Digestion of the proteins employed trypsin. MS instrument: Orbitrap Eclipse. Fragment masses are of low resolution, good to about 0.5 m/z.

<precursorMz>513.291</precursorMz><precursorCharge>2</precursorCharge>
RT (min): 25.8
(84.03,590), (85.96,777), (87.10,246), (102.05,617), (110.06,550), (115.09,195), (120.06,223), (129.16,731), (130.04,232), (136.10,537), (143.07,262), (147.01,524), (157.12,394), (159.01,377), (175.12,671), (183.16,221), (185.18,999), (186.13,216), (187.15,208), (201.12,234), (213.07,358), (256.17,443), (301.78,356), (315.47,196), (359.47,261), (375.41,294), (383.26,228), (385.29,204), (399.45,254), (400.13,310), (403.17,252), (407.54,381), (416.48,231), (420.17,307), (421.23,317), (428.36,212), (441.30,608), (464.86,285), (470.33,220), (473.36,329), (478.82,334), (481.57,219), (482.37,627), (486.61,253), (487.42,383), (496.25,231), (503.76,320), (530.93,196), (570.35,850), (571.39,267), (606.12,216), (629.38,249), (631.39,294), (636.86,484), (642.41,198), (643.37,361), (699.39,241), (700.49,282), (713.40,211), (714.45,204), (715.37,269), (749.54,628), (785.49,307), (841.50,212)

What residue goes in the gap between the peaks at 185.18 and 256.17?
Spacing 70.99 -> alanine (A), residue mass 71.04.

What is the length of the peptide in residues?
Length: 11 residues.

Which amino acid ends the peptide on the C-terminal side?
Arginine (R).

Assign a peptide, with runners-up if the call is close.
LAAAEPGGLAR
Probability: 99%
Close rivals: nothing close

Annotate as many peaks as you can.
m/z 157.12: a2
m/z 175.12: y1
m/z 185.18: b2
m/z 256.17: b3
m/z 421.23: y9^2
m/z 473.36: y5
m/z 570.35: y6
m/z 571.39: y6 iso1
m/z 699.39: y7
m/z 841.50: y9

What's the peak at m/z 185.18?
That's b2 at m/z 185.18, in other words the first 2 residues (LA), charge 1+.

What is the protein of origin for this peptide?
Uncharacterized protein (TGME49_236930, S8ET97), residues 2453 to 2463.

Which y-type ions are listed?
y1, y5, y6, y7 and y9.